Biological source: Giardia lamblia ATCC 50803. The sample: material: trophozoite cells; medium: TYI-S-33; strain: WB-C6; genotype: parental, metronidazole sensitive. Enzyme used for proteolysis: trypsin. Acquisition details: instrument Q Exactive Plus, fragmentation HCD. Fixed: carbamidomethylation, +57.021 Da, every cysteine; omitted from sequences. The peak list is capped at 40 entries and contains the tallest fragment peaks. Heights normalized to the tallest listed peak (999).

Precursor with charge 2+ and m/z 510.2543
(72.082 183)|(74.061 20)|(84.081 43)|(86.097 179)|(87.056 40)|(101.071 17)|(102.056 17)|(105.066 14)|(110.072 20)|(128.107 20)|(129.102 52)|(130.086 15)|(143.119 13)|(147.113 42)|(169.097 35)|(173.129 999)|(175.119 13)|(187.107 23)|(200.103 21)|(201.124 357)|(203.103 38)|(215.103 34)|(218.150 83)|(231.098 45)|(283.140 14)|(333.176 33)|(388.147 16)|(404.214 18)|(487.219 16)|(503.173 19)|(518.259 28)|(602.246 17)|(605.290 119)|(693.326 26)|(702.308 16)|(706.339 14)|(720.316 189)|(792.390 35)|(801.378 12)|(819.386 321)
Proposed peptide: SIVDSNADAK
Certainty: 0.99
Calculated mass: 1018.4931 Da; Explained intensity: 87%; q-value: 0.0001; Source protein: Uncharacterized protein (GL50803_0017255, A8BAD0); Protein positions: 640-649; Taxon: Giardia intestinalis; Measured neutral mass: 1018.494 Da; Order taken from the database: S1-I2
Peaks accounted for:
- imm. V, 72.082
- imm. K-NH3, 84.081
- imm. L/I, 86.097
- imm. N, 87.056
- y1-H2O, 129.102
- y1-NH3, 130.086
- y1, 147.113
- a2, 173.129
- internal VD-CO, 187.107
- b2, 201.124
- internal VD, 215.103
- y2, 218.150
- y3, 333.176
- internal DSNA, 388.147
- y4, 404.214
- y5, 518.259
- y6, 605.290
- y7-H2O, 702.308
- y7, 720.316
- y8-H2O, 801.378
- y8, 819.386